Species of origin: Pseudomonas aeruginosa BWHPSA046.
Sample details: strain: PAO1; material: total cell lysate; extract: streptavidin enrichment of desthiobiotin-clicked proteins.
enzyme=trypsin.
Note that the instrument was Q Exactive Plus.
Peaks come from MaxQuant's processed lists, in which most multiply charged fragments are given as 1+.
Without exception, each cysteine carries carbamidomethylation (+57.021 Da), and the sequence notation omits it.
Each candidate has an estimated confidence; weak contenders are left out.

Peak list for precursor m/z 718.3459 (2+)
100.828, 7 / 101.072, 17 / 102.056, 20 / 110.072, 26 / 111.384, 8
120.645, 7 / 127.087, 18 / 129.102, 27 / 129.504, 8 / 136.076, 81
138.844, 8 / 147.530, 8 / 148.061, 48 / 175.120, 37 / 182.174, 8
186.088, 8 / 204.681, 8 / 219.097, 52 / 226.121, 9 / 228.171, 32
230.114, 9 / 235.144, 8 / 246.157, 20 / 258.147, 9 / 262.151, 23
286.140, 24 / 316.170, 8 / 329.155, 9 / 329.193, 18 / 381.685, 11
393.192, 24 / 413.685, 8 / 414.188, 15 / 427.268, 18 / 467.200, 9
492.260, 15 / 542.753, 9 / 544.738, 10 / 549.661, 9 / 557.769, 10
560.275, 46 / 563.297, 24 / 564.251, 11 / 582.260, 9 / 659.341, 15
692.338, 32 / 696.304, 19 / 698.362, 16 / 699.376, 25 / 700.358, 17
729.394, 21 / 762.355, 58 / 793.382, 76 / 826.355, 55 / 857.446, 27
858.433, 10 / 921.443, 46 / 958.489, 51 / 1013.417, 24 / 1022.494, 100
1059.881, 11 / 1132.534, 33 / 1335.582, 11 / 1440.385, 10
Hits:
1) GDIQTQTEAVM[Oxidation]AR [99%]
Mods: oxidation on M11
Chemical formula: C57H98N18O23S
Theoretical neutral mass: 1434.6773 Da
Cleavages seen: 10 of 12
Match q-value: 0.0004
Neutral mass: 1434.677 Da
Order taken from the database: G1-I3
Interpreted peaks: 175.12 -> y1 +R, 246.16 -> y2 +A, 393.19 -> y3 +M[Oxidation], 492.26 -> y4 +V, 563.30 -> y5 +A, 692.34 -> y6 +E, 793.38 -> y7 +T, 921.44 -> y8 +Q, 1022.49 -> y9 +T, 286.14 -> b3 +GDI, 329.19 -> y3-CH4SO, 729.39 -> y7-CH4SO, 857.45 -> y8-CH4SO, 1132.53 -> y10-H2O, 258.15 -> a3, 101.07 -> Imm-Q, 102.06 -> Imm-E